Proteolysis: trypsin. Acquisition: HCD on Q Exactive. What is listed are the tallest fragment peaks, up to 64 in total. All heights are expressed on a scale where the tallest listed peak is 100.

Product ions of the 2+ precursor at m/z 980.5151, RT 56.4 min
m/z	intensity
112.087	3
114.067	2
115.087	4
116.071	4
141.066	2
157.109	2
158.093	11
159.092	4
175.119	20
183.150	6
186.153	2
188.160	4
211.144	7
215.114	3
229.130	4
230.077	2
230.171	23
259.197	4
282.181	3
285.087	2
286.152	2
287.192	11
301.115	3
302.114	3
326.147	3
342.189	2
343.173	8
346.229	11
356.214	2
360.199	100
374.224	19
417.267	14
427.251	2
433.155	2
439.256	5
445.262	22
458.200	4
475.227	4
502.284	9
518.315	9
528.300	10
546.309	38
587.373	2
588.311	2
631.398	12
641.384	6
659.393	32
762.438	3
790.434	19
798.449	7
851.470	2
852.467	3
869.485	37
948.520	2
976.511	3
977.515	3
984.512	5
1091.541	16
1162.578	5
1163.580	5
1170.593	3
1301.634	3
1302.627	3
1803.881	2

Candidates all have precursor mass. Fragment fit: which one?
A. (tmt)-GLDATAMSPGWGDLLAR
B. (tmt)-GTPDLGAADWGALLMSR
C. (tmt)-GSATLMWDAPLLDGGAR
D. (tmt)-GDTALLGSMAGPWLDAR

(tmt)-GSATLMWDAPLLDGGAR, option C. b and y ions that find a matching peak: 4 for A, 2 for B, 18 for C and 2 for D.

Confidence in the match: secure
Explained peaks: 360.199 [y4], 546.309 [b4], 869.485 [y9], 659.393 [b5], 230.171 [intact tag], 445.262 [b3], 175.119 [y1], 374.224 [b2], 790.434 [b6], 1091.541 [b8], 417.267 [a3], 631.398 [a5], 346.229 [a2], 287.192 [b1], 158.093 [y1-NH3], 528.300 [b4-H2O], 518.315 [a4], 343.173 [y4-NH3], 211.144 [PL internal], 798.449 [y8], 183.150 [PL-CO internal], 641.384 [b5-H2O], 439.256 [PLLD internal], 1163.580 [b9 isotope], 984.512 [y10], 1162.578 [b9], 259.197 [a1], 159.092 [immonium W], 458.200 [y5-NH3], 229.130 [y2-NH3], 475.227 [y5], 1302.627 [y12 isotope], 1301.634 [y12], 1170.593 [y11], 112.087 [immonium R-NH3], 302.114 [WD internal], 301.115 [DGGA internal], 762.438 [a6], 282.181 [APL internal], 977.515 [b7 isotope], 976.511 [b7], 851.470 [y9-H2O], 230.077 [DGG internal], 433.155 [MWD internal], 588.311 [y6], 948.520 [a7], 157.109 [y1-H2O], 286.152 [y3-NH3], 342.189 [y4-H2O], 356.214 [b2-H2O], 427.251 [b3-H2O]